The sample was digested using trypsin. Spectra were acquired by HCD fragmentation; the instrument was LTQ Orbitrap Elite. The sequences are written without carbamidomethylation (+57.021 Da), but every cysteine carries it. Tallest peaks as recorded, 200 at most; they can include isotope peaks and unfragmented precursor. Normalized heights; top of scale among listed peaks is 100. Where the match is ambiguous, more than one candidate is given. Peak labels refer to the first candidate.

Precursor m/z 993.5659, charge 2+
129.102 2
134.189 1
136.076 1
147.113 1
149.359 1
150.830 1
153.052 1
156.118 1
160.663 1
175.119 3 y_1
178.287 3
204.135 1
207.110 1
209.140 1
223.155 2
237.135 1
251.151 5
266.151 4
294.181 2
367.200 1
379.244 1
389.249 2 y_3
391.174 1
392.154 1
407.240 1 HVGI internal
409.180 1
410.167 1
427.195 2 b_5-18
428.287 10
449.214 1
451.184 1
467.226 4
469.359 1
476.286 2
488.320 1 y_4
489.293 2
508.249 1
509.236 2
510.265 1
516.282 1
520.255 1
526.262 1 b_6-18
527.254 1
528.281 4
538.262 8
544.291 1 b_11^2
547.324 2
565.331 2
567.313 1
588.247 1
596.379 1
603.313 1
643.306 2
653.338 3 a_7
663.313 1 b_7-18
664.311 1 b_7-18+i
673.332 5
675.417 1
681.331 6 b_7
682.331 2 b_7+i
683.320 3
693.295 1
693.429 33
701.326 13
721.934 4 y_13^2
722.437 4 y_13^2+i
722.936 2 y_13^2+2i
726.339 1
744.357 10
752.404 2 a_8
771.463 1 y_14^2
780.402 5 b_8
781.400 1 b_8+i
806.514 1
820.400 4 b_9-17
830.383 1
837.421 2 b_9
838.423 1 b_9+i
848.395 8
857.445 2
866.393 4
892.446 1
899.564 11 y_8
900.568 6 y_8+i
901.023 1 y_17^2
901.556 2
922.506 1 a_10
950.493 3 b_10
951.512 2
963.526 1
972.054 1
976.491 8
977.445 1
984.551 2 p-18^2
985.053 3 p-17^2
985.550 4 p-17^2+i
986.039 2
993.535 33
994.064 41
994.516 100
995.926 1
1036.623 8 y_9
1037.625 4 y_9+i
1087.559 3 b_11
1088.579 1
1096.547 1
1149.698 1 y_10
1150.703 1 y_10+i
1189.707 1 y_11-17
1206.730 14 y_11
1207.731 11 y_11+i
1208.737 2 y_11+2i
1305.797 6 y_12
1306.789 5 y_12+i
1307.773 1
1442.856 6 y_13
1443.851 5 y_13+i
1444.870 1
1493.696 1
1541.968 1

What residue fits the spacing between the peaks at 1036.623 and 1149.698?
The difference is 113.075, which corresponds to leucine or isoleucine (L/I), residue mass 113.084.

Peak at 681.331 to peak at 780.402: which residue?
The difference is 99.071, which corresponds to valine (V), residue mass 99.068.

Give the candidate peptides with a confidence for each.
ANGTTVHVGIHPSKVVITR (confidence 0.99)

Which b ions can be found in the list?
b7, b8, b9, b10 and b11.

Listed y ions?
y1, y3, y4, y8, y9, y10, y11, y12, y13, y14 and y17.

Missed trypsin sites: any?
No cut occurred after K14, so the count is 1.

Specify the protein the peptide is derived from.
Large ribosomal subunit protein uL24 (Rpl26, P61255), residues 90 to 108 (other genes whose proteins hold it: 1).